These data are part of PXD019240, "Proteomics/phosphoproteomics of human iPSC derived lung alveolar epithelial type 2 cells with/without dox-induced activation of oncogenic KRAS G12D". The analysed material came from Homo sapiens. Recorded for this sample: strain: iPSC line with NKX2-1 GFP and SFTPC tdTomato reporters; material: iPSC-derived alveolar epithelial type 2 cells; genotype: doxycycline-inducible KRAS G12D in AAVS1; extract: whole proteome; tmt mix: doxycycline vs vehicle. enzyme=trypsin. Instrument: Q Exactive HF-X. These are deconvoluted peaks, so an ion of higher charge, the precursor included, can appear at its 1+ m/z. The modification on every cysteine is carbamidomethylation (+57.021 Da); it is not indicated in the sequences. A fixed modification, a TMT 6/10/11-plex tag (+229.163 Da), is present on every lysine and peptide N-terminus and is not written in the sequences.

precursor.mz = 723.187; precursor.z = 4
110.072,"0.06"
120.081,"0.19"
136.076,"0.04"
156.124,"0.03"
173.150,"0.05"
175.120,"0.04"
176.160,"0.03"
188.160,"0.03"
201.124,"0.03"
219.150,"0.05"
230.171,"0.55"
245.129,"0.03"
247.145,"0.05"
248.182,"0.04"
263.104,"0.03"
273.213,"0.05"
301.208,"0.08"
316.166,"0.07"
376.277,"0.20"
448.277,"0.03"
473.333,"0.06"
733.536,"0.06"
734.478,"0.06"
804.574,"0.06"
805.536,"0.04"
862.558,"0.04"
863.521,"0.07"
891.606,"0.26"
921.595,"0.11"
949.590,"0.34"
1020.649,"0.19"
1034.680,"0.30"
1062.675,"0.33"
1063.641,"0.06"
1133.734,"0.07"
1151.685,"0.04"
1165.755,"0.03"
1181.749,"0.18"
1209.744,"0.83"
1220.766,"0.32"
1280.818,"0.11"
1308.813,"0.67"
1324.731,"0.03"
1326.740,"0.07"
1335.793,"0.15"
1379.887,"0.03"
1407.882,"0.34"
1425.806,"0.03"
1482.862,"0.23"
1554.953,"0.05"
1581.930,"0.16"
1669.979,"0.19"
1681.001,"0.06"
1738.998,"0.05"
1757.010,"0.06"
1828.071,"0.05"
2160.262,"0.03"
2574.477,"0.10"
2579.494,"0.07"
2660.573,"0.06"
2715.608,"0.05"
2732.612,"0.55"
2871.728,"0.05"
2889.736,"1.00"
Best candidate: AFKGSIFVVFDSIESAKK
Probability: 99%
Modifications: only the fixed ones; Monoisotopic mass: 2888.7187 Da; Matched intensity: 81%; Source protein: Lupus La protein (SSB, P05455); Position in protein: 149-166; Protein's organism: Homo sapiens; Neutral mass: 2888.719 Da; Stretches of unproven order: none
Fragment matches: 376.277 [y1], 733.536 [y2], 804.574 [y3], 891.606 [y4], 1020.649 [y5], 1133.734 [y6], 1220.766 [y7], 1335.793 [y8], 1482.862 [y9], 1581.930 [y10], 1681.001 [y11], 1828.071 [y12], 301.208 [b1], 448.277 [b2], 805.536 [b3], 862.558 [b4], 949.590 [b5], 1062.675 [b6], 1209.744 [b7], 1308.813 [b8], 1407.882 [b9], 1554.953 [b10], 1669.979 [b11], 1757.010 [b12], 1738.998 [b12-H2O], 273.213 [a1], 921.595 [a5], 1034.680 [a6], 1181.749 [a7], 1280.818 [a8], 1379.887 [a9], 2889.736 [prec], 201.124 [int(SI)], 219.150 [int(FV-CO)], 247.145 [int(FV)], 263.104 [int(FD)], 120.081 [imm F], 230.171 [tag ion]